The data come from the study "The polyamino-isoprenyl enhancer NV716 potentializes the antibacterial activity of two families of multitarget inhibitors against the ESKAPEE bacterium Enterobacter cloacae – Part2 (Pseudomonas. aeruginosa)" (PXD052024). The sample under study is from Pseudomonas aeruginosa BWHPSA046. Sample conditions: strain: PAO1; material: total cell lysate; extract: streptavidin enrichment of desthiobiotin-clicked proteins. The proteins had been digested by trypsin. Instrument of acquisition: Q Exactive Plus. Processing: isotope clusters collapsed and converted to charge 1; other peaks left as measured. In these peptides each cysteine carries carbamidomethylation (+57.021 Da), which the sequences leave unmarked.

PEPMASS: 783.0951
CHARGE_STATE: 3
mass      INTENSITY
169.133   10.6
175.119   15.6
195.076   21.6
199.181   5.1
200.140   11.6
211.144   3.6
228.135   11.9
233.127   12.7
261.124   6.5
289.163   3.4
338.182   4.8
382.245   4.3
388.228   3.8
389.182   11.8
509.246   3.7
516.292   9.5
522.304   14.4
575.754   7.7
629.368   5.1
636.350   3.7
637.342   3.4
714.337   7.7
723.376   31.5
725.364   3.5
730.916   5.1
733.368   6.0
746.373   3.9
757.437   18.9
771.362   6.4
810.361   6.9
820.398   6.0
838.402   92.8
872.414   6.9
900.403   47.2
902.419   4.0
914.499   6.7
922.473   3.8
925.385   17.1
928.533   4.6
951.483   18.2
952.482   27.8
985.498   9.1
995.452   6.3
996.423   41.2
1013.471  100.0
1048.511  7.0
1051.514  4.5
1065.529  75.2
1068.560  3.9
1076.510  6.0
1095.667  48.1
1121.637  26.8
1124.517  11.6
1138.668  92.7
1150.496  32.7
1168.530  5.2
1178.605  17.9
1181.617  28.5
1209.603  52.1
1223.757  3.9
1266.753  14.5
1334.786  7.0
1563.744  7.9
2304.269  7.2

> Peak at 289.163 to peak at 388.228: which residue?
gap=99.065; residue=valine (V); residue mass=99.068

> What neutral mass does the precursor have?
It is 2346.263 Da, since (m/z − 1.00728) × 3 gives that value.

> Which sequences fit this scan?
1. RDELAEGELPVPLK(carb)QIQVNR (90%)

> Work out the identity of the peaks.
y1: 175.119
y2: 289.163
y3: 388.228
y4: 516.292
y5: 629.368
y6: 757.437
y7: 928.533
y9: 1138.668
y11: 1334.786
b6: 714.337
b7: 771.362
b8: 900.403
b9: 1013.471
b11: 1209.603
y9-NH3: 1121.637
a8: 872.414
a9: 985.498
a11: 1181.617
PLK(carb) internal: 382.245

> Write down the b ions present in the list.
b6, b7, b8, b9 and b11.

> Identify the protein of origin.
Exodeoxyribonuclease I (sbcB, A0A6A9K280), residues 286 to 305; it is shared, with other genes numbering 4.